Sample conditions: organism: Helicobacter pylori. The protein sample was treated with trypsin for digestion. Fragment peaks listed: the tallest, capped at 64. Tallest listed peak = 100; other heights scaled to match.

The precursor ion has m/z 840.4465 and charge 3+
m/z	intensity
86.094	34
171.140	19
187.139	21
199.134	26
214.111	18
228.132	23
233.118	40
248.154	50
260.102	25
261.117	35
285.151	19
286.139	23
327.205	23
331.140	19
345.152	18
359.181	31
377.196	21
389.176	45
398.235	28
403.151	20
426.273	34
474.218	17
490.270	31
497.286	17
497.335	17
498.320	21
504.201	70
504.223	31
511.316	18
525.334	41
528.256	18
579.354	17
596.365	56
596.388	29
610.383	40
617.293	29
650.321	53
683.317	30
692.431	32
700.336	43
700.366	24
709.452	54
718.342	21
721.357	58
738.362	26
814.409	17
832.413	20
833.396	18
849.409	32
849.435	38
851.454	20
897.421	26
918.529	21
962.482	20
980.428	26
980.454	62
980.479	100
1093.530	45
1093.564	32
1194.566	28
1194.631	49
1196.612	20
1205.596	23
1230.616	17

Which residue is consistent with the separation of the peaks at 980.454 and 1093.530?
The difference is 113.076, which corresponds to leucine or isoleucine (L/I), residue mass 113.084.

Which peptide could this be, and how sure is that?
VVINVALPYQDLTIMQAC(+57.02)LETK (confident)

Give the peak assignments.
86.094 -> L/I immonium; 331.140 -> internal MQA; 377.196 -> y3; 426.273 -> b4; 525.334 -> b5; 579.354 -> b6-NH3; 596.388 -> b6; 617.293 -> internal PYQDL; 650.321 -> y5; 692.431 -> b7-NH3; 709.452 -> b7; 718.342 -> internal PYQDLT; 721.357 -> y6; 849.409 -> y7; 897.421 -> y15-NH3 2+; 962.482 -> y16 2+; 980.454 -> y8; 1093.530 -> y9; 1194.566 -> y10; 1194.631 -> b11-H2O

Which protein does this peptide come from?
Saccharopine dehydrogenase family protein (HG562_07480, A0AAE7PD45, Helicobacter pylori), residues 79 to 100; it is shared, with other genes numbering 13.

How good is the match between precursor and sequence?
Calc. m/z 840.4464, error +0.1 ppm.

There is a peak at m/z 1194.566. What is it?
The signal at m/z 1194.566 is annotated y10: the last 10 residues (TIMQACLETK), charge 1+.